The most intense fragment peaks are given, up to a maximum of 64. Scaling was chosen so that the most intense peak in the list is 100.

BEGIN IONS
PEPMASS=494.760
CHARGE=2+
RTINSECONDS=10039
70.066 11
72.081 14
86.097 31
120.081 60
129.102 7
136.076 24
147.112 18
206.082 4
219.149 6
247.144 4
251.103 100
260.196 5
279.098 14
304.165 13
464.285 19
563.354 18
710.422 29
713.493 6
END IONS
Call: DYFVGFLK
Estimated probability: 0.99
Modifications: none; Theoretical neutral mass: 987.5066 Da; Intensity explained: 94%; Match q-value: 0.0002; Measured neutral mass: 987.505 Da; Stretches of unproven order: D1-Y2, G5-F6
Annotation: 251.10 (a2), 120.08 (immonium F), 86.10 (immonium L/I), 710.42 (y6), 136.08 (immonium Y), 464.29 (y4), 563.35 (y5), 147.11 (y1), 72.08 (immonium V), 279.10 (b2), 304.17 (internal FVG), 129.10 (y1-H2O), 219.15 (internal FV-CO), 260.20 (y2), 247.14 (internal FV)

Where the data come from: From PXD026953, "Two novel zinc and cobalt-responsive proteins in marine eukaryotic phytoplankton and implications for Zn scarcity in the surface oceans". Recorded for this sample: organism: Thalassiosira pseudonana; strain: CCMP1335; material: whole cells; treatment: zinc added (no cobalt); time: log phase; medium: EDTA-buffered trace metal seawater medium. The digesting enzyme was trypsin. Spectra from Q Exactive.